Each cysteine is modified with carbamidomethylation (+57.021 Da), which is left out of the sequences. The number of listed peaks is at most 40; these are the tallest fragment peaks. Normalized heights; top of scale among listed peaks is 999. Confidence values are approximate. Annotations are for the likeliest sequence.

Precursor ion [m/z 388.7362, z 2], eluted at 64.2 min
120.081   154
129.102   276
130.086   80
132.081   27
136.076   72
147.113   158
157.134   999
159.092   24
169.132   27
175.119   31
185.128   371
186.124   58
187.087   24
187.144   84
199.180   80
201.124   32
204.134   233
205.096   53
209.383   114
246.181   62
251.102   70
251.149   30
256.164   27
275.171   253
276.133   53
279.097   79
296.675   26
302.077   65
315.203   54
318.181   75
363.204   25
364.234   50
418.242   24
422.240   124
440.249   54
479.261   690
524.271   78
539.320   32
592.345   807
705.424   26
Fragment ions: y1+ = 147.11; y2+ = 204.13; y3+ = 275.17; y4+ = 422.24; y5+ = 479.26; y6+ = 592.35; y6++ = 296.68; y7+ = 705.42; b2+ = 185.13; y1-H2O+ = 129.10; y1-NH3+ = 130.09; y2-H2O+ = 186.12; a2+ = 157.13; internal GF = 205.10; internal GFA = 276.13; internal IGF = 318.18; immonium F = 120.08
Proposed sequence: ALIGFAGK
Certainty: confident
Not ruled out: none

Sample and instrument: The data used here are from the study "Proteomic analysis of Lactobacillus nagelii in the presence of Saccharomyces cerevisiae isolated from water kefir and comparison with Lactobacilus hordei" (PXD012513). Conditions of this sample: organism: Liquorilactobacillus hordei; strain: TMW 1.1822; material: whole culture cells; treatment: none (single culture); time: 10 hour; medium: water kefir medium. Cleaved with trypsin. Run on Q Exactive HF, fragmented with HCD.